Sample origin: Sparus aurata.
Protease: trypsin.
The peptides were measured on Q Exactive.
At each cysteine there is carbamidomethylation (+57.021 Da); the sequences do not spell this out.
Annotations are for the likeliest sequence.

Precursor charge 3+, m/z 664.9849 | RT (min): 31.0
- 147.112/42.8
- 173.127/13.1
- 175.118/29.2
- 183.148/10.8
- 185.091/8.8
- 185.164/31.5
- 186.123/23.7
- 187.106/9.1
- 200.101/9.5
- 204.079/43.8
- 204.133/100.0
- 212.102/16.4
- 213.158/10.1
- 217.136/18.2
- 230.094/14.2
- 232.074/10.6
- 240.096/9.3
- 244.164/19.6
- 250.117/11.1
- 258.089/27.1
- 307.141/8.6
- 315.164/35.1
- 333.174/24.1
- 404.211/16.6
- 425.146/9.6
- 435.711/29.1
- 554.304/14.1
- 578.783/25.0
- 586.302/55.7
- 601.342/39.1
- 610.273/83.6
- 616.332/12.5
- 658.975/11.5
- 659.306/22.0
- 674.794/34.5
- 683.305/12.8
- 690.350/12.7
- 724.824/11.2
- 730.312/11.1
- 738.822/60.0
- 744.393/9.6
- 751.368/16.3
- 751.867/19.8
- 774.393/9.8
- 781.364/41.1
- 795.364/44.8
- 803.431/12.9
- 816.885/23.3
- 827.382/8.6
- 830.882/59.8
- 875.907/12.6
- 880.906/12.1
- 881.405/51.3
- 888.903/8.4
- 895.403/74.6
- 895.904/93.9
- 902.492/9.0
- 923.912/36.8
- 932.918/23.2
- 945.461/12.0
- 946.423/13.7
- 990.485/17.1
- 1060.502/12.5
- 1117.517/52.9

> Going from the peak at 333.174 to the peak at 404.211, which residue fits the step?
gap=71.037; residue=alanine (A); residue mass=71.037

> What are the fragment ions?
147.112  y1 +K
204.133  y2 +G
333.174  y3 +E
404.211  y4 +A
774.393  y7 +EQL
200.101  b2 +AQ
435.711  b7++
610.273  b10++ +FSD
674.794  b11++ +E
738.822  b12++ +Q
795.364  b13++ +L
830.882  b14++ +A
895.403  b15++ +E
923.912  b16++ +G
186.123  y2-H2O
187.106  y2-NH3
315.164  y3-H2O
888.903  y15-NH3++
730.312  b12-NH3++
658.975  parent-H2O+++
659.306  parent-NH3+++
895.904  b15++ isotope

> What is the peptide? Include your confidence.
* AQENRRDFSDEQLAEGK: 99%

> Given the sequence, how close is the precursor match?
Error +1.6 ppm vs. calculated m/z 664.9838.